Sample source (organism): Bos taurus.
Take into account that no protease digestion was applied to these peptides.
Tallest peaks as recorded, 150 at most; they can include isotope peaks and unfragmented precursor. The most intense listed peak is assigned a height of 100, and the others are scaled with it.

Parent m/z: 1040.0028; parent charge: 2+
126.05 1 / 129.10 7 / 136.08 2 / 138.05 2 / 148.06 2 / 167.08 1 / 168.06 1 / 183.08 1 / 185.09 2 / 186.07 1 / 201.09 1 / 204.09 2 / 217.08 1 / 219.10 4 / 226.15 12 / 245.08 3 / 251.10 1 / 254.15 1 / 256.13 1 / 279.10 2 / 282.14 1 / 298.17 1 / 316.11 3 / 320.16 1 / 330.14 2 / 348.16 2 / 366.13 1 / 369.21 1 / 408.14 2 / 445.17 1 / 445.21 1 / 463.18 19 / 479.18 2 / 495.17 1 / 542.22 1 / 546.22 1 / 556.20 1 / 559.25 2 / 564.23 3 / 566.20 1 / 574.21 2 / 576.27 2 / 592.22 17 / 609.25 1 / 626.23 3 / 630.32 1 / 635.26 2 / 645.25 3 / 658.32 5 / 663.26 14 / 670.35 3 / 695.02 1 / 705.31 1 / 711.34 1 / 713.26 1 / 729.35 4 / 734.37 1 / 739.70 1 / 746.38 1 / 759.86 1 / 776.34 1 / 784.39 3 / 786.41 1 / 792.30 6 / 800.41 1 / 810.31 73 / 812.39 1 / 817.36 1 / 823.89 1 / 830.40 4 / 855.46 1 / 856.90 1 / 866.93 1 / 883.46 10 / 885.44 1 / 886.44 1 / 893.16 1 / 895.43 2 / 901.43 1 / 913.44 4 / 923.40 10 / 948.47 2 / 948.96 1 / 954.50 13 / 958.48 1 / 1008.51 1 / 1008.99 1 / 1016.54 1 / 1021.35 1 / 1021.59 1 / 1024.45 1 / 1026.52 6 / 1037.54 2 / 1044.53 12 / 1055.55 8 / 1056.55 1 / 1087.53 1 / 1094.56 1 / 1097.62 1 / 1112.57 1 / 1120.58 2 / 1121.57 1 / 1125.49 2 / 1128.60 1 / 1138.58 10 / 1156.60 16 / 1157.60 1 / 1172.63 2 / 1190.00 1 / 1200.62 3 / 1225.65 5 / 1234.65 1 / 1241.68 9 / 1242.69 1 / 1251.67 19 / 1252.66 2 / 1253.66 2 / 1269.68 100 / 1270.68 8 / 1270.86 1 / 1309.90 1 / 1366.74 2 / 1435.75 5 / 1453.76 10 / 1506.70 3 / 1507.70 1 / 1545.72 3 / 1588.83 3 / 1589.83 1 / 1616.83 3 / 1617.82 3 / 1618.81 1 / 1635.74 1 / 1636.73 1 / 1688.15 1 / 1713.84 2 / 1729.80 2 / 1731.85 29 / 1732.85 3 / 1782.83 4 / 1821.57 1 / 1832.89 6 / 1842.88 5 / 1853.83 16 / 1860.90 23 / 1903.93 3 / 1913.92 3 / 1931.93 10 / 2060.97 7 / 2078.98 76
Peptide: PKPPSYNVATTLPSYDEAE
Probability correct: 99%
Modifications: none
Monoisotopic mass: 2077.9844 Da
Error: +3.2 ppm
Backbone bonds with an ion: 14 of 18
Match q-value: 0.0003
Source protein: Nedd4 family interacting protein 1 (NDFIP1, A0A3Q1MAX3)
Location: 71-89
Measured neutral mass: 2077.991 Da
Ion assignments: 136.08 Y immonium, 148.06 y1, 167.08 int(PS-H2O), 185.09 int(PS), 201.09 y2-H2O, 217.08 int(DE-CO), 219.10 y2, 226.15 b2, 245.08 int(DE), 251.10 int(SY), 279.10 int(YD), 282.14 int(PPS), 298.17 int(LPS), 316.11 int(DEA), 330.14 int(PSY-H2O), 348.16 int(PSY), 408.14 int(YDE), 445.21 int(PPSY), 463.18 int(PSYD), 479.18 int(YDEA), 495.17 int(SYDE), 559.25 int(PPSYN), 592.22 int(PSYDE), 626.23 y5, 658.32 int(PPSYNV), 663.26 int(PSYDEA), 670.35 b6, 713.26 y6, 784.39 b7, 792.30 y7-H2O, 810.31 y7, 883.46 b8, 923.40 y8, 954.50 b9, 1024.45 y9, 1037.54 b10-H2O, 1055.55 b10, 1056.55 b10 M+1, 1125.49 y10, 1128.60 a11, 1138.58 b11-H2O, 1156.60 b11, 1157.60 b11 M+1, 1241.68 a12, 1242.69 a12 M+1, 1251.67 b12-H2O, 1252.66 b12-H2O M+1, 1253.66 b12-H2O M+2, 1269.68 b12, 1270.68 b12 M+1, 1366.74 b13, 1435.75 b14-H2O, 1453.76 b14, 1588.83 a15, 1589.83 a15 M+1, 1616.83 b15, 1617.82 b15 M+1, 1713.84 b16-H2O, 1731.85 b16, 1732.85 b16 M+1, 1832.89 a17, 1842.88 b17-H2O, 1853.83 y17, 1860.90 b17, 1903.93 a18, 1913.92 b18-H2O, 1931.93 b18, 2078.98 p